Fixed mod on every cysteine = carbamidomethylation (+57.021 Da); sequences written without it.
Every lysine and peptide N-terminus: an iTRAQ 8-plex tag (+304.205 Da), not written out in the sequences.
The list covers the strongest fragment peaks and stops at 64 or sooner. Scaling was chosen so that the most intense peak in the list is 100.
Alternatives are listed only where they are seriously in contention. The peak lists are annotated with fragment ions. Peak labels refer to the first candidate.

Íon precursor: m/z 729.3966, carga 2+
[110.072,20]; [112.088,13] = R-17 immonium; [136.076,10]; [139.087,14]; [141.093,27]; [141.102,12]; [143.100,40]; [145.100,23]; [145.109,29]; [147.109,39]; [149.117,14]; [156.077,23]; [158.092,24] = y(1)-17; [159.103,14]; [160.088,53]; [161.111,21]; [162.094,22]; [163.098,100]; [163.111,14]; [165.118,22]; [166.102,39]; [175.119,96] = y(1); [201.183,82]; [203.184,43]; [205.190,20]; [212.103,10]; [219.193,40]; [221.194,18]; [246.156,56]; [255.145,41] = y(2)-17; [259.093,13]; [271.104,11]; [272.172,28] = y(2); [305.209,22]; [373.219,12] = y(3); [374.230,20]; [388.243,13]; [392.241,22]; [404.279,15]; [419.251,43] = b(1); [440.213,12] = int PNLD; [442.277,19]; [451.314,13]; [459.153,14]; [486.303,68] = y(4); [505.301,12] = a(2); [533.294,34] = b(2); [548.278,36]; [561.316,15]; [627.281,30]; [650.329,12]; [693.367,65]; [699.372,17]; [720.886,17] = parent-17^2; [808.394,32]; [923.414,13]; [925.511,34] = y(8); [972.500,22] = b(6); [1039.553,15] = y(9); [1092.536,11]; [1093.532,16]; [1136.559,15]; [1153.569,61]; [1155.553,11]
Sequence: NNPNLDITPR (fairly high)
Modifications: only the fixed ones
Formula: C55[13C]7H104N19[15N]O20
Theoretical neutral mass: 1456.7941 Da
Matched intensity: 27%
Bonds covered: 6 of 9
Protein match: Alpha-1,4 glucan phosphorylase (MAE_04590, B0JNB7)
Species: Microcystis aeruginosa
Stretches of unproven order: P3-D6

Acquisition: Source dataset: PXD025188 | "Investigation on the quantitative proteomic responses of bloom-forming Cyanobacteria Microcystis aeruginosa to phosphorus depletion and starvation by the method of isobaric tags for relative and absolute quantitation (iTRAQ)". Species: Microcystis aeruginosa. Conditions of this sample: strain: FACHB-905; material: cells; medium: BG-11 with varied phosphorus; time: 7 days; mixed conditions: phosphorus 5.4 mg/L (2 replicates), 0.054 mg/L (3 replicates), 0 mg/L (3 replicates); fraction: SCX fraction 5. Proteins were subjected to digestion with trypsin. MS instrument: Q Exactive HF | fragmentation: HCD.